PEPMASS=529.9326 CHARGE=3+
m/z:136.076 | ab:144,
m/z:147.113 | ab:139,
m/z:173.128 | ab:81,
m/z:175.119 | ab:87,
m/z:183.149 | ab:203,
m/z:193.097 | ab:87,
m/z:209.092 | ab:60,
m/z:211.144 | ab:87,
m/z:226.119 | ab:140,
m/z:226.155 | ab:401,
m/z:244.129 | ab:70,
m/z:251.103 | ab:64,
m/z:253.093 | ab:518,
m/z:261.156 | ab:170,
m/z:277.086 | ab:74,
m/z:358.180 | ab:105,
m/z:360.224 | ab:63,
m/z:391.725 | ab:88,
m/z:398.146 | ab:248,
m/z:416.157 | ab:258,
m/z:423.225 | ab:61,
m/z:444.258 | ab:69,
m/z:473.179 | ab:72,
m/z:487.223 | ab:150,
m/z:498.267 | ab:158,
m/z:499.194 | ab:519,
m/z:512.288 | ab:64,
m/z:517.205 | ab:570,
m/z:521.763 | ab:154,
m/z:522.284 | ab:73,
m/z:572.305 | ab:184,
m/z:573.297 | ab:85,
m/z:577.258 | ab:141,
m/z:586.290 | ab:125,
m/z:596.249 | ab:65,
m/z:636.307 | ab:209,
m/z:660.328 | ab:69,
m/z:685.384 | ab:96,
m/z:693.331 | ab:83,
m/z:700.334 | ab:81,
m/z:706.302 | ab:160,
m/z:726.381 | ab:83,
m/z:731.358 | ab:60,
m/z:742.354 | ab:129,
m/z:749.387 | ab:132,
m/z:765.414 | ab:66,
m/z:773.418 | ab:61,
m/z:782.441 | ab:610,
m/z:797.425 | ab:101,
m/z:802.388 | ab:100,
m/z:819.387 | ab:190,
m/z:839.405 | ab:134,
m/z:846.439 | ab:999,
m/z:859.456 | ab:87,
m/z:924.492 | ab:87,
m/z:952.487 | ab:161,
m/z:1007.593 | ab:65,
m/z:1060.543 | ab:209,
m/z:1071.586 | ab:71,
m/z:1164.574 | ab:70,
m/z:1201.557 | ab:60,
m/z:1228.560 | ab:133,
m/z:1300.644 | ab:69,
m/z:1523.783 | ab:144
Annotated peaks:
- 846.44: y7
- 782.44: y7-CH4SO
- 517.21: b4
- 499.19: b4-H2O
- 253.09: b2
- 226.16: internal PK
- 416.16: b3
- 398.15: b3-H2O
- 636.31: y5
- 183.15: internal PI-CO
- 572.31: y5-CH4SO
- 261.16: y2
- 952.49: b8
- 487.22: internal PIM[+15.9949]E
- 136.08: Imm-Y
- 147.11: y1
- 839.41: b7
- 1228.56: b10
- 749.39: y6
- 742.35: b6
- 586.29: internal PIM[+15.9949]EV
- 358.18: internal PIM[+15.9949]
- 685.38: y6-CH4SO
- 924.49: a8
- 211.14: internal PI
- 700.33: internal PIM[+15.9949]EVN
- 277.09: internal M[+15.9949]E
- 1071.59: y9
- 1164.57: b10-CH4SO
- 244.13: y2-NH3
- 1007.59: y9-CH4SO
- 596.25: b5-H2O
- 360.22: y3
Peptide candidates:
#1 HDYTPKPIM[+15.9949]EVNK, probability 99%
PTMs: oxidation on M9
Molecular formula: C70H110N18O22S
Bond coverage: 9 of 12
Observed mass: 1586.776 Da
Stretches of unproven order: H1-D2, P5-K6, M9-E10

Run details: The protease used was trypsin. Instrument = Orbitrap Fusion Lumos.